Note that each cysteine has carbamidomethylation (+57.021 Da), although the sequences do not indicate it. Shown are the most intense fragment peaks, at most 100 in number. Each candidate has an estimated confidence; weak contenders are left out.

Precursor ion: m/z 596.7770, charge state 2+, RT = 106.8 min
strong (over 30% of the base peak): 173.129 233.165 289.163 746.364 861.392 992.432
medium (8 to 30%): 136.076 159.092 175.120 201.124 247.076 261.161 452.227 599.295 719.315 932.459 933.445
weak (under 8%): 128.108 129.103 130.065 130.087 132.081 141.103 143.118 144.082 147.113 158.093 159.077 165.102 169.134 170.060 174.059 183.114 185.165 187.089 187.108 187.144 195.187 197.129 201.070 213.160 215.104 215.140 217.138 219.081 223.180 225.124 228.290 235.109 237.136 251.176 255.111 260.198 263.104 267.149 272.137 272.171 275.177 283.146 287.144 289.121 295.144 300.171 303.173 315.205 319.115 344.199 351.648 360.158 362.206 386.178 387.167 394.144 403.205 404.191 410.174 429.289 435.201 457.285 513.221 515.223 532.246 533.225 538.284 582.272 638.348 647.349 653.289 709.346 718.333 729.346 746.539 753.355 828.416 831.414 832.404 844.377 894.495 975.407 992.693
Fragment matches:
* 175.120 = y1 +R
* 289.163 = y2 +N
* 452.227 = y3 +Y
* 599.295 = y4 +F
* 746.364 = y5 +F
* 861.392 = y6 +D
* 992.432 = y7 +M
* 201.124 = b2 +SL
* 158.093 = y1-NH3
* 272.137 = y2-NH3
* 435.201 = y3-NH3
* 582.272 = y4-NH3
* 975.407 = y7-NH3
* 183.114 = b2-H2O
* 173.129 = a2
* 219.081 = internal-MD-CO
* 235.109 = internal-DF-CO
* 247.076 = internal-MD
* 263.104 = internal-DF
* 267.149 = internal-FF-CO
* 295.144 = internal-FF
* 360.158 = internal-LMD
* 394.144 = internal-MDF
* 410.174 = internal-DFF
* 136.076 = Y immonium
Leading candidate: SLMDFFYNR
Confidence: confident
Lower-ranked matches: none
PTMs: none
Theoretical neutral mass: 1191.5383 Da
Cleavages seen: 7 of 8
Species: Bombyx mori

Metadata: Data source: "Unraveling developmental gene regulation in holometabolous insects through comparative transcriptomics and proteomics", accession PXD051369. The sample was sourced from Bombyx mori. Sample conditions: material: whole animal; time: pupa, day 3 post-pupation; stage: pupa. For digestion, trypsin was used. Acquisition details: instrument Orbitrap Exploris 480, fragmentation HCD.